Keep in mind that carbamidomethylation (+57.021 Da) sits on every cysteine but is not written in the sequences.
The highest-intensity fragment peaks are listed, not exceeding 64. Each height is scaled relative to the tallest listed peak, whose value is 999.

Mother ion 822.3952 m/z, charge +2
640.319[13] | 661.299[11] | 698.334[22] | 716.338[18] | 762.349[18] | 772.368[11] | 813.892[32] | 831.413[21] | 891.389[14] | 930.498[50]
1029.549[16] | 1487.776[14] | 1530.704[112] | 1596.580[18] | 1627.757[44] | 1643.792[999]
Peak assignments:
640.319: b6+
661.299: y5+
762.349: y6+
813.892: p-NH3++
891.389: y7+
1530.704: y13+
1643.792: p+
Match: LPSNVELETHDFSR
Confidence: 0.90
Lower-ranked matches: none
PTMs: none | Calculated mass: 1642.7951 Da | Precursor mass error: -11.7 ppm | Explained intensity: 85%

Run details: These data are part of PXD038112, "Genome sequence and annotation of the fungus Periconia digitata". The sample analysed here came from Periconia digitata. Conditions of this sample: strain: Y3 (CNCM I-4278); material: mycelium. Proteolysis was carried out with trypsin. The experiment used timsTOF Pro as its mass spectrometer.